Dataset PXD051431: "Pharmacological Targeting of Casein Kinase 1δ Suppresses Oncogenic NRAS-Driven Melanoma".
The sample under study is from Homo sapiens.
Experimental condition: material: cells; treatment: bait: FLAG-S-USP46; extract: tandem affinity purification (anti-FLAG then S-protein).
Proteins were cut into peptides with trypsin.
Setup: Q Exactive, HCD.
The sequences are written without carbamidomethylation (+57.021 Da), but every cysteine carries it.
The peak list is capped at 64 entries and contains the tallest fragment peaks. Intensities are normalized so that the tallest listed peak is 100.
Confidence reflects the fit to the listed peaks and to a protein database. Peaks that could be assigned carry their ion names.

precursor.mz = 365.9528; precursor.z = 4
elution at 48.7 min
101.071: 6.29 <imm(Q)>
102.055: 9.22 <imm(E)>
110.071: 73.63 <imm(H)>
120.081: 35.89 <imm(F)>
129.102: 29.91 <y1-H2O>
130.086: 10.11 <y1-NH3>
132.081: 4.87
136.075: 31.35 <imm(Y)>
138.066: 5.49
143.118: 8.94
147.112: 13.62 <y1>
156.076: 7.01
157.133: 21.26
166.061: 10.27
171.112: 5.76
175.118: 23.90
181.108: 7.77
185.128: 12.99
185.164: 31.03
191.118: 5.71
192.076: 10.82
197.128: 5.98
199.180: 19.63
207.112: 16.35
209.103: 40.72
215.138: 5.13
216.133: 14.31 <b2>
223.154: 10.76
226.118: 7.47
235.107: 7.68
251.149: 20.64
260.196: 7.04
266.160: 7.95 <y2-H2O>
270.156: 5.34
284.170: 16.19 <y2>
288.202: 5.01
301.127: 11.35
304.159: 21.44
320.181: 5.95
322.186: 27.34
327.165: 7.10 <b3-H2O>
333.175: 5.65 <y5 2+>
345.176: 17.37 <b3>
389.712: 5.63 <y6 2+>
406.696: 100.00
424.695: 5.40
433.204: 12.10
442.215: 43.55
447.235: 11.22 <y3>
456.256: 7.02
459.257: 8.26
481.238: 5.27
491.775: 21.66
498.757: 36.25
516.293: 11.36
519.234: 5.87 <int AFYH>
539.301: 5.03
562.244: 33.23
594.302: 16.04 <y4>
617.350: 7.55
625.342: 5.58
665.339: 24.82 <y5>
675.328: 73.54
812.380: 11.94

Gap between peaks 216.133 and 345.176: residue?
The match is glutamate (E): gap 129.043, residue mass 129.043.

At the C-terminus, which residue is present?
Lysine, written K.

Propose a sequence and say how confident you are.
{"SKEPQLIAFYHK": 0.99}

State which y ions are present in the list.
y1, y2, y3, y4, y5 and y6.

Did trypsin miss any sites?
1: after K2.